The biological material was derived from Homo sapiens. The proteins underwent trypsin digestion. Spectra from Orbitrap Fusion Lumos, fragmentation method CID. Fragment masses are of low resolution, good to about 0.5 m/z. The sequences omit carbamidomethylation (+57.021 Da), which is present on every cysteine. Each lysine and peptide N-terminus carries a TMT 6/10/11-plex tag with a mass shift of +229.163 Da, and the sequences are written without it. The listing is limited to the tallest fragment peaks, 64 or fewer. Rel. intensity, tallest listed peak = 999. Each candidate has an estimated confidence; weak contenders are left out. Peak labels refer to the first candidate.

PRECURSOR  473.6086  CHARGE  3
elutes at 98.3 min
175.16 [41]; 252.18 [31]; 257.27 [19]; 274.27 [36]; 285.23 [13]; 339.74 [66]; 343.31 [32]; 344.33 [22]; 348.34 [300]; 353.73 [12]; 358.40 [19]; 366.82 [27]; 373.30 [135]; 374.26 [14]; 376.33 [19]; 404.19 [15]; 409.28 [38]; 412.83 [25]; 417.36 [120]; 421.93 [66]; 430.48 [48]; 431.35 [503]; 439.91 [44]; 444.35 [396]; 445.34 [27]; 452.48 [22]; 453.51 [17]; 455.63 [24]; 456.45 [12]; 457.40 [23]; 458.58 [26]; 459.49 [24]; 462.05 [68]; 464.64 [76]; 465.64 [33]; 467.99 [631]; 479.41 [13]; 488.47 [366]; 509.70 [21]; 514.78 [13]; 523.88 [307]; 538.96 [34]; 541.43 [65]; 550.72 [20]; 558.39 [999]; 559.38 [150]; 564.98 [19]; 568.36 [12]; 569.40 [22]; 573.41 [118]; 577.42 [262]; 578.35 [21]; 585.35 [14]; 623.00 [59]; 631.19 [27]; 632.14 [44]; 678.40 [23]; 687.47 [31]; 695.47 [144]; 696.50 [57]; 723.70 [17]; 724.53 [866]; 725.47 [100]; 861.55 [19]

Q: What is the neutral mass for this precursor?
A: That works out to 1417.804 Da: (m/z − 1.00728) × 3.

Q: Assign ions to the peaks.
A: 175.16 -> y1 +R; 274.27 -> y2 +V; 373.30 -> y3 +V; 444.35 -> y4 +A; 558.39 -> y5 +N; 695.47 -> y6 +H; 348.34 -> y6^2; 421.93 -> y7^2 +F; 538.96 -> y9^2 +SF; 343.31 -> b1 +I; 430.48 -> b2 +S; 577.42 -> b3 +F; 724.53 -> b4 +F; 861.55 -> b5 +H; 431.35 -> b5^2; 488.47 -> b6^2 +N; 523.88 -> b7^2 +A; 573.41 -> b8^2 +V; 623.00 -> b9^2 +V; 678.40 -> y6-17; 467.99 -> precursor-18^3; 374.26 -> y3 iso1; 445.34 -> y4 iso1; 578.35 -> b3 iso1; 725.47 -> b4 iso1

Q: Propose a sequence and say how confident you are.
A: ISFFHNAVVR, 99%

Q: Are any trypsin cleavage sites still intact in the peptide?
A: None were missed.

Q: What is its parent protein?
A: DnaJ homolog subfamily C member 16 (DNAJC16, Q9Y2G8), residues 226 to 235.

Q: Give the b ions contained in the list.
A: b1, b2, b3, b4, b5, b6, b7, b8 and b9.

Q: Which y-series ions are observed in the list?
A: y1, y2, y3, y4, y5, y6, y7 and y9.